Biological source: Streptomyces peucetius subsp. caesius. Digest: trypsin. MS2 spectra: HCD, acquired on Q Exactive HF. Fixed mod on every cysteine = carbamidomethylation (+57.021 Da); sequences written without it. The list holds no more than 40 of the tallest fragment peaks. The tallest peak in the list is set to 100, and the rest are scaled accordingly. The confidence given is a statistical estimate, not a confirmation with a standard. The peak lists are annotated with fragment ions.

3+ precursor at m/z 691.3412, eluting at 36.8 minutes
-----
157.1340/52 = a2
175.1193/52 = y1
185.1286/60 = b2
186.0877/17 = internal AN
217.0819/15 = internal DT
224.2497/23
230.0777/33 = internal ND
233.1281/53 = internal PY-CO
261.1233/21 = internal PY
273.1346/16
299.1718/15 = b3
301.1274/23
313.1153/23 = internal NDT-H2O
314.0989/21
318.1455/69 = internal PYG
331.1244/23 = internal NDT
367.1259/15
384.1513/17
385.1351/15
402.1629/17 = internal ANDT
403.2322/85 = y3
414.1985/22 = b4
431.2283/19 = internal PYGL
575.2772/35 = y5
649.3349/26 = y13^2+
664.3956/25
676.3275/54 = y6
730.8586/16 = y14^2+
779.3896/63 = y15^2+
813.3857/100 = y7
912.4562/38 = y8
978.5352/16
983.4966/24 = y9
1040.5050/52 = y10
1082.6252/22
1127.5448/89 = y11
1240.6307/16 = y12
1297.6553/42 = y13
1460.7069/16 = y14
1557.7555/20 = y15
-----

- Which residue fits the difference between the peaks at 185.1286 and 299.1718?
  The gap amounts to 114.0432; the matching residue is asparagine (N) at residue mass 114.0429.

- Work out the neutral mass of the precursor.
  2071.002 Da, where the mass equals 3 times (m/z − 1.00728).

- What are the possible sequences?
  1. IANDTPYGLSGAVHTGDVER (confidence 99%)